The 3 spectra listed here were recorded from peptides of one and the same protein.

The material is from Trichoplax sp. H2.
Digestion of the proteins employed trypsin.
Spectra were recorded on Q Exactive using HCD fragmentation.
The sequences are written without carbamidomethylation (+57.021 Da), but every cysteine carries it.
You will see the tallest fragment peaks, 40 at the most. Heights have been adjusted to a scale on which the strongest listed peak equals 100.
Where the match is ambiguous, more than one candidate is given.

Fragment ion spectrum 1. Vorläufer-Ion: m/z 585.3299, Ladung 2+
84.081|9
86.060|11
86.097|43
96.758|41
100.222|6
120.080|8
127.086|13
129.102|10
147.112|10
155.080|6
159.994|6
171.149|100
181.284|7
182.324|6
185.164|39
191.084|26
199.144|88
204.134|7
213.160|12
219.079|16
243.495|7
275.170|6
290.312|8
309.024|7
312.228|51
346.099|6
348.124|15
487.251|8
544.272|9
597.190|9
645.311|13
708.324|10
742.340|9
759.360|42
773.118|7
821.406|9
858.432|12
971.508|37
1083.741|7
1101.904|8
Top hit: VVLVNTGPDAGK
Chance of being right: 99%
Fragment matches:
84.08 K-NH3 immonium
86.10 L/I immonium
127.09 internal-GP-CO
129.10 y1-H2O
147.11 y1
155.08 internal-GP
171.15 a2
185.16 internal-VL-CO
199.14 b2
204.13 y2
213.16 internal-VL
275.17 y3
312.23 b3
487.25 y5
544.27 y6
645.31 y7
742.34 y8-NH3
759.36 y8
858.43 y9
971.51 y10

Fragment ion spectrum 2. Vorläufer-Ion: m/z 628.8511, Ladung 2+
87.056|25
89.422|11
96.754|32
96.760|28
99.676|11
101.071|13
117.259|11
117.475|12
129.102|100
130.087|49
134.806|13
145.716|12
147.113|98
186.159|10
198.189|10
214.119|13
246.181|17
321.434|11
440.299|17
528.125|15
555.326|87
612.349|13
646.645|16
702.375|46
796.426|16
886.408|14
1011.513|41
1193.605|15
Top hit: RALVDGPSTNVK
Chance of being right: 99%
Fragment matches:
87.06 N immonium
129.10 y1-H2O
130.09 y1-NH3
147.11 y1
214.12 internal-NV
246.18 y2
440.30 b4
555.33 b5
612.35 b6
702.38 y7
796.43 b8
1011.51 b10

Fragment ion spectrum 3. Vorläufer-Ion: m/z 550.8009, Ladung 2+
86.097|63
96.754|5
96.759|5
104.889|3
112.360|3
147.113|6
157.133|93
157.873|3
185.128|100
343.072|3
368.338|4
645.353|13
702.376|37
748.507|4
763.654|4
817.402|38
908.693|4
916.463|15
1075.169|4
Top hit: ALVDGPSTNVK
Chance of being right: 99%
Fragment matches:
86.10 L/I immonium
147.11 y1
157.13 a2
185.13 b2
645.35 y6
702.38 y7
817.40 y8
916.46 y9

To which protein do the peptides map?
Large ribosomal subunit protein eL14 (TRIADDRAFT_37572, B3RVP0, Trichoplax adhaerens).

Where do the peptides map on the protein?
VVLVNTGPDAGK (12-23), RALVDGPSTNVK (35-46), ALVDGPSTNVK (36-46).

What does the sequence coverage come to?
24 of 137 residues covered (18%).